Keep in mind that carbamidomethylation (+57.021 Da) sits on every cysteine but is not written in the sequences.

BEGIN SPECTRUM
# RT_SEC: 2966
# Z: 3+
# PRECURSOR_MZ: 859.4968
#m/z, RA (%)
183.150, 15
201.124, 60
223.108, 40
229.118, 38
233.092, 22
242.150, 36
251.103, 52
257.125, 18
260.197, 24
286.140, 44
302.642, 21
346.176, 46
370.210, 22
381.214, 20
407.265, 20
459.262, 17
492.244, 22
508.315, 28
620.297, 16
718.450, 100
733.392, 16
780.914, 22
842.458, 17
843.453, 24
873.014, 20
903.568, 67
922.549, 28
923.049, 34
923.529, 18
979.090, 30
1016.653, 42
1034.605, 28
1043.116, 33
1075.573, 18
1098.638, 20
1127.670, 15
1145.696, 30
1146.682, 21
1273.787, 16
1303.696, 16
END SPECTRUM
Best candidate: YSLQQIVKDVEKELGKPITFLK
Confidence in the match: very strong
Runners-up: -
Modifications: none | Theoretical neutral mass: 2575.4625 Da | Precursor error: +2.3 ppm | Bonds covered: 14 of 21 | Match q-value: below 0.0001 | Precursor neutral mass: 2575.469 Da | Order taken from the database: Y1-S2, L3-Q4, K8-D9, V10-E11, G15-K16, P17-I18, L21-K22
Explained peaks: internal SL 201.124; a2 223.108; internal VE 229.118; b2-H2O 233.092; internal LQ 242.150; b2 251.103; internal QQ 257.125; y2 260.197; b3-H2O 346.176; internal LQQ 370.210; y3 407.265; internal PITF 459.262; b4 492.244; y4 508.315; b5 620.297; y6 718.450; b6 733.392; b13++ 780.914; y15++ 873.014; y8 903.568; y16++ 922.549; y16++ 13C 923.049; y17++ 979.090; y9 1016.653; y18-NH3++ 1034.605; y18++ 1043.116; b9 1075.573; y19-NH3++ 1098.638; y10-H2O 1127.670; y10 1145.696; y11 1273.787; b11 1303.696

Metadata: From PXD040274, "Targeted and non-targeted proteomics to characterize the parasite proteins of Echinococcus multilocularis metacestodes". Derived from Echinococcus multilocularis. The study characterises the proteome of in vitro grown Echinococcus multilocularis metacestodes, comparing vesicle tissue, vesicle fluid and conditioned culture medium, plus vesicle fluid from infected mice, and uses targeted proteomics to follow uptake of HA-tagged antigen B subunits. Proteins were proteolysed with trypsin. The fragmentation method was HCD.